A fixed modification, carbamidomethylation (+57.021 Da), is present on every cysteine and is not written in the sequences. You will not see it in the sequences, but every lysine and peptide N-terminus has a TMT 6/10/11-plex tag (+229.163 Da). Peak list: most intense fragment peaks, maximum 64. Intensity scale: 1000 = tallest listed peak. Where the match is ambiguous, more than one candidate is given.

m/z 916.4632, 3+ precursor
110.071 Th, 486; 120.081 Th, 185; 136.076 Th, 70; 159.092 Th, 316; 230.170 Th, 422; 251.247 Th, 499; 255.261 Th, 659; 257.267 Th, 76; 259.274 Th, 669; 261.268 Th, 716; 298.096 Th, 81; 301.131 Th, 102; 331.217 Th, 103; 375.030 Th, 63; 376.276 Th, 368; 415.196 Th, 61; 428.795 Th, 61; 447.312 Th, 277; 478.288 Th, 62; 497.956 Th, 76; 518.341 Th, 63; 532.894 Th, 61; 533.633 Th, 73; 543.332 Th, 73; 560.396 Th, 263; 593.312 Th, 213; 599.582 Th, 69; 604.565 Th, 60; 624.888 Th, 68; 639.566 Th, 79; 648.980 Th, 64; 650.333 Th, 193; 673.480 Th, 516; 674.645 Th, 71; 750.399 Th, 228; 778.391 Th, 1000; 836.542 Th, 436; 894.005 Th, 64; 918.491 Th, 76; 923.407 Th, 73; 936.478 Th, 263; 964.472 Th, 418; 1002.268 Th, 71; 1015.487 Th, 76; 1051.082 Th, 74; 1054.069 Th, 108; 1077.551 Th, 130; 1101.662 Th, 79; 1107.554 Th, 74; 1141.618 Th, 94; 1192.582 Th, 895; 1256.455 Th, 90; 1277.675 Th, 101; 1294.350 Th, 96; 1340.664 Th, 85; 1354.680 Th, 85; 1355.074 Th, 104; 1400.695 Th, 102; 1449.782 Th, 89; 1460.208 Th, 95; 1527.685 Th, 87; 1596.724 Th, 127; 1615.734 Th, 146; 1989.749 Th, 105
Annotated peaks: 376.28 y1 +K; 447.31 y2 +A; 560.40 y3 +L; 673.48 y4 +L; 836.54 y5 +Y; 1277.68 y9; 331.22 b1 +T; 478.29 b2 +F; 593.31 b3 +D; 650.33 b4 +G; 778.39 b5 +Q; 964.47 b6 +W; 1077.55 b7 +I; 1192.58 b8 +D; 1596.72 b12-H2O; 750.40 a5; 936.48 a6; 298.10 internal CH; 301.13 internal HY; 415.20 internal WID; 110.07 immonium H; 120.08 immonium F; 136.08 immonium Y; 159.09 immonium W; 230.17 tag ion
Peptide matches: {"TFDGQWIDFMGSCHYLLAK": "99%"}
Elemental formula: C121[13C]8H189N27[15N]2O33S2
Theoretical neutral mass: 2746.3653 Da
Share of listed intensity explained: 58%
Bond coverage: 14 of 18
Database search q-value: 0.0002
Neutral mass: 2746.368 Da
Order taken from the database: F9-M10, G11-H14

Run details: Organism(s): Mytilus galloprovincialis. Sample details: run type: fraction series; material: gills; mixed conditions: control, solvent control (acetone) and TDCPP 10 µg/L at 7 and 28 days; extract: high pH reversed-phase peptide fraction; fraction: fraction 7. The digest was prepared with trypsin. Data were collected on LTQ Orbitrap Elite.